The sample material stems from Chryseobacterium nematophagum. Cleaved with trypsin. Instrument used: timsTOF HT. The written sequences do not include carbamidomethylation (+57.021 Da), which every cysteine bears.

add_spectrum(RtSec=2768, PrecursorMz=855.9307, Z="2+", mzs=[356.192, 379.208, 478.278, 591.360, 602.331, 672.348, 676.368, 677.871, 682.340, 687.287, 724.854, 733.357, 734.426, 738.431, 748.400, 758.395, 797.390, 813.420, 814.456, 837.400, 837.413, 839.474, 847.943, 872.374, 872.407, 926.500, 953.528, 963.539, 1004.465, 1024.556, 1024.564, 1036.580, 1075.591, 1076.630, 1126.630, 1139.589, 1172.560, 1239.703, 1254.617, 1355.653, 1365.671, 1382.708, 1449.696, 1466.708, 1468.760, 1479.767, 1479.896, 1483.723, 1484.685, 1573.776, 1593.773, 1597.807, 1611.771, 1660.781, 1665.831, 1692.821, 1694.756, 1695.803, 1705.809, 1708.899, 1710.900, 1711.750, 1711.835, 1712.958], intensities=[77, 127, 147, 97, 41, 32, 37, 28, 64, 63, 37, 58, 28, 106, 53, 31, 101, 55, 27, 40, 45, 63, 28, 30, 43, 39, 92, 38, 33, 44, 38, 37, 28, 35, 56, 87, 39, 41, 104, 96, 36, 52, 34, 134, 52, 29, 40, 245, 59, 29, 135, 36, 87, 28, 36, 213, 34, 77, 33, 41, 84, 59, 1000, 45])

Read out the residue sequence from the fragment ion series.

The neutral mass calculated from the precursor m/z 855.9307 and charge 2+ is 1709.847 Da.

y series, C-terminal end first, starting from the mass of water plus a proton (19.018):
y ion 379.208: +360.190 = residues not identified by this step
y ion 478.278: +99.070 = V
y ion 591.360: +113.082 = L/I
y ion 738.431: +147.071 = F
y ion 839.474: +101.043 = T
y ion 953.528: +114.054 = N
y ion 1024.556: +71.028 = A
y ion 1139.589: +115.033 = D
y ion 1254.617: +115.028 = D
y ion 1355.653: +101.036 = T
y ion 1483.723: +128.070 = Q
y ion 1611.771: +128.048 = Q
How far from the last y ion to MH+? 99.08 = V

b ladder as read from the N-terminus, with a proton (1.007) as the base:
b ion 356.192: +355.185 = residues not identified by this step
b ion 687.287: +331.095 = residues not identified by this step
b ion 872.374: +185.087 = a gap that could be A + N, or G + Q

Result: VQQTDDANTFLV{360.190}, incomplete where a mass is shown. L = Leu or Ile.

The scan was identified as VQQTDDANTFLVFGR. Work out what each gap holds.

360.190 Da is FGR, whose residues add up to 360.191.
The whole peptide comes to 1709.837 Da, against 1709.847 measured.

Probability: 99%
Assignments:
- b3, 356.19
- y3, 379.21
- y4, 478.28
- y5, 591.36
- b6, 687.29
- y13-H2O++, 733.36
- y6, 738.43
- y14-H2O++, 797.39
- y7, 839.47
- b8, 872.37
- y8, 953.53
- y9, 1024.56
- y10, 1139.59
- y11, 1254.62
- y12, 1355.65
- y13-NH3, 1466.71
- y13, 1483.72
- y14-H2O, 1593.77
- y14, 1611.77